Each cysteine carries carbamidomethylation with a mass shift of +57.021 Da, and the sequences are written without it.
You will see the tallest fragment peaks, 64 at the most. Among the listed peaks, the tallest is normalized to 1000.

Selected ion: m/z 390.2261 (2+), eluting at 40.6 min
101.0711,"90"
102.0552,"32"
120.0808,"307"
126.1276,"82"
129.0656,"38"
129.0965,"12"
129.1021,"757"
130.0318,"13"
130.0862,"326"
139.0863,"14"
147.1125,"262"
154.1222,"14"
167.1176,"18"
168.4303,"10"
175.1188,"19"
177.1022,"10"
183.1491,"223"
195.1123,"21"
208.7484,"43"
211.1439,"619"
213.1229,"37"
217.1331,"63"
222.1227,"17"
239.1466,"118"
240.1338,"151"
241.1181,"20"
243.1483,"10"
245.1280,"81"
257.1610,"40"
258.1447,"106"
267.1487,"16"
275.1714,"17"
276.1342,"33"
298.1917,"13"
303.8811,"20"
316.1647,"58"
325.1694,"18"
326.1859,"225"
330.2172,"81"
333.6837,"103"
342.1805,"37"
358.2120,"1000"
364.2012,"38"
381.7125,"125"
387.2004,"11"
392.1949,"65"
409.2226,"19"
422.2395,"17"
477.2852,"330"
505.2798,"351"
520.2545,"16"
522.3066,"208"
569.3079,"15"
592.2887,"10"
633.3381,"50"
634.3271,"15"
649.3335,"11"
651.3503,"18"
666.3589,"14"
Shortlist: {"KGATKM(+15.99)K": 0.80}
Ions assigned: 129.1021 is y1-H2O, 130.0862 is y1-NH3, 147.1125 is y1, 239.1466 is b3-H2O, 240.1338 is b3-NH3, 257.1610 is b3, 358.2120 is b4, 381.7125 is p-NH3 2+, 422.2395 is y3, 505.2798 is y4-H2O, 633.3381 is b6, 634.3271 is y6-NH3, 651.3503 is y6

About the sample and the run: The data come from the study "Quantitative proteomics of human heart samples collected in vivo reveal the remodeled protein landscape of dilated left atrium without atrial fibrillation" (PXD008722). Origin (species): Homo sapiens. Experimental condition: material: right atrium biopsy; clinical group: mitral valve regurgitation; fraction: 6. Protease used: trypsin. The measurements used Q Exactive as the mass spectrometer and HCD for fragmentation.